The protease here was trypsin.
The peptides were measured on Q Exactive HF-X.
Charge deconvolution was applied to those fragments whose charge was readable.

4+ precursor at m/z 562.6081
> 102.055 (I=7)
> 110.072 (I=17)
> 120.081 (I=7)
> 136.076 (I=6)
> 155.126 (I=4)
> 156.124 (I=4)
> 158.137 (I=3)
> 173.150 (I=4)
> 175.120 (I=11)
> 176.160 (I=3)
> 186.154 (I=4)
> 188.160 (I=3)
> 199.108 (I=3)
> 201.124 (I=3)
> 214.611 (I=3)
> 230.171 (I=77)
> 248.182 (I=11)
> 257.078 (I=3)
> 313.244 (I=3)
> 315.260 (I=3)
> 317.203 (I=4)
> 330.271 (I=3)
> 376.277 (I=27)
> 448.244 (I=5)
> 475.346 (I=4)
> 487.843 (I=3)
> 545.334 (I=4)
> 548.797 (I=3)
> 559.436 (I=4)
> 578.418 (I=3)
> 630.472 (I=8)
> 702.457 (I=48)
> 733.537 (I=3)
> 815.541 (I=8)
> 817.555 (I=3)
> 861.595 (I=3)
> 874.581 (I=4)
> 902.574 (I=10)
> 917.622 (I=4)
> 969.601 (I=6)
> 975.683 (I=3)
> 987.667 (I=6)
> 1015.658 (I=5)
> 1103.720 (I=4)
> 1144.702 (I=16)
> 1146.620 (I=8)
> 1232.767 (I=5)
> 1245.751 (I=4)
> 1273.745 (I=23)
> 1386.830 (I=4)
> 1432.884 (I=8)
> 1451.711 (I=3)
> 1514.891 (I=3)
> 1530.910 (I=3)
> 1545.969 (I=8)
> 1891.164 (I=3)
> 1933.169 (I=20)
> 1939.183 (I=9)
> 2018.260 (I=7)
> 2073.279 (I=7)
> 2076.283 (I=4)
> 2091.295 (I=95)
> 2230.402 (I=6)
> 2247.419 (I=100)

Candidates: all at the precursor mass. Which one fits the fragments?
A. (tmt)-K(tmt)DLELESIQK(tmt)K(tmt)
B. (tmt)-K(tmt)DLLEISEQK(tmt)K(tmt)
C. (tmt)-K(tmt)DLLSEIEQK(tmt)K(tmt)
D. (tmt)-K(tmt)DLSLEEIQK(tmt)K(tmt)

Answer D: (tmt)-K(tmt)DLSLEEIQK(tmt)K(tmt).

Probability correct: 0.99
Explained peaks: immonium E = 102.055, cleaved tag = 230.171, y_1 = 376.277, y_4²⁺ = 487.843, a_1 = 559.436, b_2 = 702.457, y_2 = 733.537, b_3 = 815.541, y_3 = 861.595, a_4 = 874.581, b_4 = 902.574, a_5 = 987.667, b_5 = 1015.658, y_5 = 1103.720, b_6 = 1144.702, y_6 = 1232.767, a_7 = 1245.751, b_7 = 1273.745, b_8 = 1386.830, y_8 = 1432.884, b_9 = 1514.891, y_9 = 1545.969, precursor = 2247.419